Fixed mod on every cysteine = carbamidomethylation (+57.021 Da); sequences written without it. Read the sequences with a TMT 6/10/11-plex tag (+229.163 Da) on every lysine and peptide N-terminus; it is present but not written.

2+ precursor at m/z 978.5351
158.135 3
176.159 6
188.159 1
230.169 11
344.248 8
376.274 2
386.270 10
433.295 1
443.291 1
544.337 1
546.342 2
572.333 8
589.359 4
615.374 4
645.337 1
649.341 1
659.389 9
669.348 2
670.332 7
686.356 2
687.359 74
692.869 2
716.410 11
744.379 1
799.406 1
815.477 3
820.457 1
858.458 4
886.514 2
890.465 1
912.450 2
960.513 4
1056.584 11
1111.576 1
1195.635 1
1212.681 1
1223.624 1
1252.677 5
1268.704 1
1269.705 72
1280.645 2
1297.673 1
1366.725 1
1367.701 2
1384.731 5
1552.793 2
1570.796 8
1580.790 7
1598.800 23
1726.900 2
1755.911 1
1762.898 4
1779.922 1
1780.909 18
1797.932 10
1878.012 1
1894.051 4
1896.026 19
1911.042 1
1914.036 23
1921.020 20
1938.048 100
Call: RGEDGRP(+15.99)GAVGP(+15.99)P(+15.99)GK
Estimated probability: 0.75
Measured neutral mass: 1955.056 Da
Peak annotations:
158.135 3 n/a
176.159 6 n/a
188.159 1 n/a
230.169 11 whole tag
344.248 8 n/a
376.274 2 y1
386.270 10 b1
433.295 1 y2
443.291 1 b2
544.337 1 a3
546.342 2 y3
572.333 8 b3
589.359 4 n/a
615.374 4 n/a
645.337 1 n/a
649.341 1 b11^2+
659.389 9 y4
669.348 2 b4-H2O
670.332 7 b4-NH3
686.356 2 n/a
687.359 74 b4
692.869 2 y12^2+
716.410 11 y5
744.379 1 b5
799.406 1 n/a
815.477 3 y6
820.457 1 n/a
858.458 4 n/a
886.514 2 y7
890.465 1 n/a
912.450 2 n/a
960.513 4 n/a
1056.584 11 y9
1111.576 1 n/a
1195.635 1 n/a
1212.681 1 y10
1223.624 1 b10-NH3
1252.677 5 y11-NH3
1268.704 1 n/a
1269.705 72 y11
1280.645 2 b11-NH3
1297.673 1 b11
1366.725 1 y12-H2O
1367.701 2 y12-NH3
1384.731 5 y12
1552.793 2 y14-H2O
1570.796 8 y14
1580.790 7 b14
1598.800 23 n/a
1726.900 2 n/a
1755.911 1 n/a
1762.898 4 n/a
1779.922 1 n/a
1780.909 18 n/a
1797.932 10 n/a
1878.012 1 n/a
1894.051 4 n/a
1896.026 19 n/a
1911.042 1 n/a
1914.036 23 n/a
1921.020 20 n/a
1938.048 100 n/a

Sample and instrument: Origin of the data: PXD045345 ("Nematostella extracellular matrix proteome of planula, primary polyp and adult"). The biological material was derived from Nematostella vectensis. The digesting enzyme was trypsin. MS used: Q Exactive.